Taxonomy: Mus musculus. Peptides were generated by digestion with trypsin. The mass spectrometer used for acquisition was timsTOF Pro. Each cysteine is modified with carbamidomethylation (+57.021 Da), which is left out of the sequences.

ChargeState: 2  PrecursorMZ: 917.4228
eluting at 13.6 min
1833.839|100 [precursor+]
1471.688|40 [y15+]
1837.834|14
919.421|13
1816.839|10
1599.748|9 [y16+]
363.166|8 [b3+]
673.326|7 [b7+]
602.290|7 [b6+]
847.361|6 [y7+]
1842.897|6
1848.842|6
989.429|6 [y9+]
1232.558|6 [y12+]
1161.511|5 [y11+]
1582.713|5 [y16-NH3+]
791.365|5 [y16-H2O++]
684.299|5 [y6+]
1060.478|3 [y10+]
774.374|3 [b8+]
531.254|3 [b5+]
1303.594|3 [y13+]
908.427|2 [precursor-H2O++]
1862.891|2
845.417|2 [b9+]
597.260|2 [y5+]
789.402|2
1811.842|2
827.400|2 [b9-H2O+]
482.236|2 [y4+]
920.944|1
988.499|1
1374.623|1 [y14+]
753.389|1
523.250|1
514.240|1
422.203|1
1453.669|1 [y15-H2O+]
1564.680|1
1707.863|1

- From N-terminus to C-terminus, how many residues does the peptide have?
  Length: 18 residues.

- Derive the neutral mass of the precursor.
  Computed: 1832.831 Da. Method: (m/z − 1.00728) × 2.

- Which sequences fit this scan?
  YAQPAAATAAAYSDSYGR - confident, 99%

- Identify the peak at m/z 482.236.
  m/z 482.236 is labelled y4+, which refers to the last 4 residues (SYGR), charge 1+.

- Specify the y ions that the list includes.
  y4, y5, y6, y7, y9, y10, y11, y12, y13, y14, y15 and y16.

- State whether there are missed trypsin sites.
  No missed sites.

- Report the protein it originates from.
  RNA binding protein fox-1 homolog 3 (Rbfox3, Q8BIF2), residues 320 to 337.